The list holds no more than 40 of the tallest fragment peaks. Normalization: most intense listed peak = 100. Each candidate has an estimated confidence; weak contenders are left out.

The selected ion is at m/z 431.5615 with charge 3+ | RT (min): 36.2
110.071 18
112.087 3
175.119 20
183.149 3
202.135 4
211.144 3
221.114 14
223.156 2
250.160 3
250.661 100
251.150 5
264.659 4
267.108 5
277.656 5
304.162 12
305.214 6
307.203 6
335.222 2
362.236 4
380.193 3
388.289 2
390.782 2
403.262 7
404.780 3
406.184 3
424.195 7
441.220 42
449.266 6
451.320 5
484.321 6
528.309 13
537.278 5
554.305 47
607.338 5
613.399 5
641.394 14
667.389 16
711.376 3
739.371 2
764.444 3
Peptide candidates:
  (+304.21)-GS(+79.97)PLLHER (confident, 99%)
PTMs: a TMTpro tag on the N-terminus and phosphorylation on S2
Theoretical neutral mass: 1291.6610 Da
Share of listed intensity explained: 61%
Source protein: TRAF family member-associated NF-kappa-B activator (TANK, Q92844)
Precursor neutral mass: 1291.663 Da
Annotation: y4 = 554.305 | y3 = 441.220 | y1 = 175.119 | Imm-H = 110.071 | y5 = 667.389 | b4-H3PO4 = 641.394 | y3++ = 221.114 | b3-H3PO4 = 528.309 | y2 = 304.162 | y3-NH3 = 424.195 | whole tag = 305.214 | HE internal = 267.108 | LH internal = 251.150 | y4-NH3 = 537.278 | y4++ = 277.656 | b1 = 362.236 | LHE internal = 380.193 | PL-CO internal = 183.149 | PL internal = 211.144 | a4 = 711.376 | y6 = 764.444 | Imm-R-NH3 = 112.087 | LH-CO internal = 223.156 | b4 = 739.371

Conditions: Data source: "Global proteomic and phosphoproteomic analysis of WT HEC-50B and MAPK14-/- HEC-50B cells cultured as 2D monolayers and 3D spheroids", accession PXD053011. The sample comes from Homo sapiens. Sample conditions: strain: HEC-50B; material: cells; time: 12 days culture; extract: phosphopeptides (Fe-NTA enrichment); mixed conditions: wild type and MAPK14 knockout, 2D monolayer and 3D spheroid; fraction: 2. Proteolysis was carried out with trypsin. Instrument used: Orbitrap Exploris 480. Fragmentation used: HCD.